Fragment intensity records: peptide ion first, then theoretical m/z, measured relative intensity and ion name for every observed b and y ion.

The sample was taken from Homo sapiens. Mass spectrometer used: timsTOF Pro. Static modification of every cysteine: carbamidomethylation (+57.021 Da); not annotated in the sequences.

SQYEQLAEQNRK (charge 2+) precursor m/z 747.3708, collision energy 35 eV
216.098 = 325 <b2>
303.214 = 199 <y2>
379.161 = 933 <b3>
417.257 = 311 <y3>
508.204 = 481 <b4>
545.315 = 648 <y4>
636.262 = 393 <b5>
674.358 = 405 <y5>
745.395 = 1000 <y6>
749.346 = 258 <b6>
820.384 = 70 <b7>
858.479 = 372 <y7>
949.426 = 109 <b8>
986.538 = 639 <y8>
1077.485 = 73 <b9>
1115.580 = 384 <y9>
1191.528 = 132 <b10>
1278.644 = 434 <y10>
1347.629 = 123 <b11>

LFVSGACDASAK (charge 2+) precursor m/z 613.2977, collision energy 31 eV
218.150 = 251 <y2>
261.160 = 699 <b2>
305.182 = 231 <y3>
360.228 = 159 <b3>
376.219 = 192 <y4>
447.260 = 231 <b4>
491.246 = 164 <y5>
504.282 = 67 <b5>
575.319 = 70 <b6>
651.277 = 161 <y6>
722.314 = 418 <y7>
779.335 = 385 <y8>
850.376 = 123 <b8>
866.367 = 1000 <y9>
965.436 = 813 <y10>
1112.504 = 145 <y11>

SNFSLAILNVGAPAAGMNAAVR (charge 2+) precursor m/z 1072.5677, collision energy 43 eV
274.187 = 368 <y2>
349.151 = 272 <b3>
416.262 = 464 <y4>
436.183 = 800 <b4>
530.305 = 360 <y5>
620.304 = 496 <b6>
661.345 = 456 <y6>
718.366 = 408 <y7>
733.388 = 184 <b7>
789.404 = 280 <y8>
846.472 = 344 <b8>
957.493 = 784 <y10>
960.515 = 336 <b9>
1028.531 = 344 <y11>
1059.583 = 496 <b10>
1085.552 = 1000 <y12>
1116.605 = 72 <b11>
1184.620 = 416 <y13>
1187.642 = 232 <b12>
1298.663 = 328 <y14>
1411.747 = 176 <y15>
1426.769 = 88 <b15>
1524.832 = 376 <y16>
1614.831 = 72 <b17>

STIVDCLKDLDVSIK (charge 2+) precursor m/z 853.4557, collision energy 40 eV
260.197 = 182 <y2>
302.171 = 561 <b3>
347.229 = 500 <y3>
401.239 = 576 <b4>
446.297 = 1000 <y4>
516.266 = 849 <b5>
561.324 = 651 <y5>
674.408 = 379 <y6>
676.297 = 955 <b6>
789.381 = 364 <b7>
789.435 = 788 <y7>
917.530 = 773 <y8>
1030.614 = 606 <y9>
1032.503 = 606 <b9>
1190.645 = 273 <y10>
1260.614 = 515 <b11>
1305.672 = 424 <y11>
1359.682 = 500 <b12>
1404.740 = 151 <y12>
1446.714 = 348 <b13>
1559.799 = 136 <b14>

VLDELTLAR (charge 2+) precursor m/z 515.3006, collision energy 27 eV
328.187 = 157 <b3>
359.240 = 134 <y3>
457.229 = 111 <b4>
460.288 = 652 <y4>
573.372 = 380 <y5>
702.414 = 433 <y6>
817.441 = 1000 <y7>
930.525 = 233 <y8>

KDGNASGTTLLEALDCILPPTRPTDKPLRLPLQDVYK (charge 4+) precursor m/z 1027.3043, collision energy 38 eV
573.263 = 261 <b6>
629.817 = 1000 <b13(2+)>
731.332 = 318 <b8>
735.446 = 795 <y12(2+)>
1058.548 = 216 <b11>
1117.636 = 125 <y19(2+)>
1319.163 = 295 <b25(2+)>
1341.789 = 102 <y11>
1368.249 = 420 <y23(2+)>

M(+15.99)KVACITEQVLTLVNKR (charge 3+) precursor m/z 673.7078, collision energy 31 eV
365.732 = 857 <y6(2+)>
375.206 = 351 <b3>
422.274 = 714 <y7(2+)>
516.325 = 883 <y4>
535.838 = 480 <y9(2+)>
539.257 = 1000 <b9(2+)>
606.274 = 792 <b5>
629.409 = 338 <y5>
650.883 = 390 <y11(2+)>
719.358 = 286 <b6>
730.457 = 675 <y6>
752.399 = 416 <b13(2+)>
787.440 = 779 <y13(2+)>
801.933 = 364 <b14(2+)>
820.406 = 247 <b7>
822.959 = 532 <y14(2+)>
843.541 = 662 <y7>
872.493 = 584 <y15(2+)>
942.609 = 584 <y8>
949.448 = 325 <b8>
1070.668 = 532 <y9>
1077.507 = 520 <b9>
1176.575 = 312 <b10>
1199.711 = 338 <y10>
1300.758 = 260 <y11>

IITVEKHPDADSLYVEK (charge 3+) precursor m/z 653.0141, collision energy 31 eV
227.175 = 517 <b2>
276.155 = 426 <y2>
328.223 = 180 <b3>
375.224 = 787 <y3>
427.219 = 172 <y7(2+)>
517.287 = 82 <b9(2+)>
538.287 = 377 <y4>
556.334 = 172 <b5>
568.777 = 475 <y10(2+)>
610.320 = 500 <b11(2+)>
637.307 = 336 <y11(2+)>
653.836 = 369 <b12(2+)>
684.429 = 287 <b6>
701.354 = 541 <y12(2+)>
710.378 = 402 <b13(2+)>
738.403 = 369 <y6>
765.875 = 385 <y13(2+)>
815.410 = 582 <y14(2+)>
841.443 = 312 <b15(2+)>
853.430 = 295 <y7>
865.933 = 894 <y15(2+)>
922.475 = 303 <y16(2+)>
924.467 = 434 <y8>
1039.494 = 82 <y9>
1136.547 = 1000 <y10>
1273.606 = 336 <y11>
1306.664 = 172 <b12>

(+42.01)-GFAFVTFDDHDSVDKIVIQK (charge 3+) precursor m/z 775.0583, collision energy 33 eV
275.171 = 486 <y2>
388.255 = 65 <y3>
471.803 = 232 <y8(2+)>
487.324 = 145 <y4>
572.832 = 297 <y10(2+)>
600.408 = 167 <y5>
641.362 = 304 <y11(2+)>
698.875 = 594 <y12(2+)>
756.389 = 290 <y13(2+)>
829.923 = 159 <y14(2+)>
843.530 = 377 <y7>
880.447 = 1000 <y15(2+)>
929.981 = 138 <y16(2+)>
968.460 = 203 <b17(2+)>
1003.515 = 645 <y17(2+)>
1025.002 = 674 <b18(2+)>
1029.630 = 65 <y9>
1039.034 = 65 <y18(2+)>
1112.568 = 341 <y19(2+)>
1144.657 = 362 <y10>

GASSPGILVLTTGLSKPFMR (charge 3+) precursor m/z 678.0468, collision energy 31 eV
400.183 = 509 <b5>
550.281 = 764 <y4>
569.308 = 418 <y10(2+)>
570.288 = 436 <b7>
625.850 = 563 <y11(2+)>
675.384 = 800 <y12(2+)>
678.376 = 182 <y5>
683.372 = 364 <b8>
731.926 = 964 <y13(2+)>
765.408 = 818 <y6>
816.979 = 982 <y15(2+)>
865.505 = 1000 <y16(2+)>
935.513 = 200 <y8>
952.537 = 655 <y18(2+)>
1137.609 = 636 <y10>
1250.693 = 164 <y11>
1579.905 = 164 <b17>

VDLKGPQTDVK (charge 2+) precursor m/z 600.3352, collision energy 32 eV
246.181 = 226 <y2>
456.282 = 1000 <b4>
462.256 = 764 <y4>
513.303 = 548 <b5>
590.314 = 258 <y5>
610.356 = 97 <b6>
687.367 = 269 <y6>
744.389 = 581 <y7>
839.462 = 97 <b8>
872.484 = 871 <y8>
954.489 = 602 <b9>
985.568 = 215 <y9>
1053.557 = 441 <b10>
1100.595 = 355 <y10>

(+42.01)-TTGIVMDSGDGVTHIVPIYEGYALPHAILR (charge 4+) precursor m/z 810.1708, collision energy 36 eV
288.203 = 31 <y2>
305.195 = 203 <y5(2+)>
353.722 = 353 <y6(2+)>
401.287 = 180 <y3>
410.264 = 190 <y7(2+)>
445.782 = 315 <y8(2+)>
472.324 = 180 <y4>
527.314 = 163 <y9(2+)>
555.825 = 81 <y10(2+)>
609.383 = 142 <y5>
620.346 = 193 <y11(2+)>
645.328 = 146 <b6>
701.878 = 136 <y12(2+)>
706.436 = 1000 <y6>
806.946 = 176 <y14(2+)>
819.520 = 281 <y7>
856.480 = 136 <y15(2+)>
890.557 = 227 <y8>
904.408 = 119 <b9>
1053.620 = 186 <y9>
1110.642 = 292 <y10>
1175.525 = 139 <b12>
1239.661 = 153 <y23(2+)>
1239.684 = 34 <y11>
1402.748 = 64 <y12>
1612.885 = 31 <y14>

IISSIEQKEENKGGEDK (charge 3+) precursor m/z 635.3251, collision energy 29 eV
262.140 = 466 <y2>
314.207 = 293 <b3>
448.204 = 474 <y4>
503.228 = 276 <y9(2+)>
505.225 = 561 <y5>
567.275 = 414 <y10(2+)>
631.305 = 422 <y11(2+)>
633.320 = 336 <y6>
636.328 = 440 <b11(2+)>
695.826 = 491 <y12(2+)>
747.363 = 604 <y7>
752.368 = 259 <y13(2+)>
795.884 = 414 <y14(2+)>
839.400 = 1000 <y15(2+)>
876.406 = 78 <y8>
879.431 = 181 <b16(2+)>
895.942 = 604 <y16(2+)>
1005.448 = 86 <y9>
1028.562 = 422 <b9>
1133.543 = 181 <y10>
1390.645 = 396 <y12>